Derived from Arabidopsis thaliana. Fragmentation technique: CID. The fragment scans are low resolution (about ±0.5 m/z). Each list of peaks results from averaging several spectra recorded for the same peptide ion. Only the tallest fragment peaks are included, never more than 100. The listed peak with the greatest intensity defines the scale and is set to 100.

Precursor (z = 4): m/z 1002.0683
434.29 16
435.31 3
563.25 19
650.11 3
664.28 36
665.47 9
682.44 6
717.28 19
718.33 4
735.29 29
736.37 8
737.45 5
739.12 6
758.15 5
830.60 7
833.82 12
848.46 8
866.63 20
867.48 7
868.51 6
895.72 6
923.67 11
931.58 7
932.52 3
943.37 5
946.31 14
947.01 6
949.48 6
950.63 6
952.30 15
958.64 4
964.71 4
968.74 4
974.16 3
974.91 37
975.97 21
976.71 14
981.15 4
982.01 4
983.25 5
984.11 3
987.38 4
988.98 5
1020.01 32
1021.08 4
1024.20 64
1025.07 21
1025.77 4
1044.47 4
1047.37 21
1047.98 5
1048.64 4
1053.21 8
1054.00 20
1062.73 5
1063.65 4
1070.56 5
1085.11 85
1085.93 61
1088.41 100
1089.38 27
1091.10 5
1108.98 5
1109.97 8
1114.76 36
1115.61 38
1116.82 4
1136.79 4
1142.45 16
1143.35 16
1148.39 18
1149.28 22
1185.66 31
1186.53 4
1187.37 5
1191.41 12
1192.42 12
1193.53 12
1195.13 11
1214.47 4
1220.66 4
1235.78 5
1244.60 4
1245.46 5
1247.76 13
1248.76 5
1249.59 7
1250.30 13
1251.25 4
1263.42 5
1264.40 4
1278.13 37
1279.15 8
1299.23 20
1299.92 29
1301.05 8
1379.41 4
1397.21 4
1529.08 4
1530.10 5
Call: (+304.21)-K(+304.21)GQITNILEENVVQPLLVSTSAITLATEC(+57.02)VR
Certainty: almost certain
Monoisotopic mass: 4004.2441 Da; Share of listed intensity explained: 32%; Bonds covered: 12 of 30
Labelled peaks: y3 (434.29) | y3 iso1 (435.31) | y4 (563.25) | y5 (664.28) | y5 iso1 (665.47) | y6-18 (717.28) | y6 (735.29) | y6 iso1 (736.37) | y7 (848.46) | y8 (949.48) | b12(2+) (974.91) | b13(2+) (1024.20) | y9 (1062.73) | y9 iso1 (1063.65) | b14(2+) (1088.41) | y10-18 (1115.61) | y11 (1220.66) | b18(2+) (1299.23) | b23(2+) (1529.08)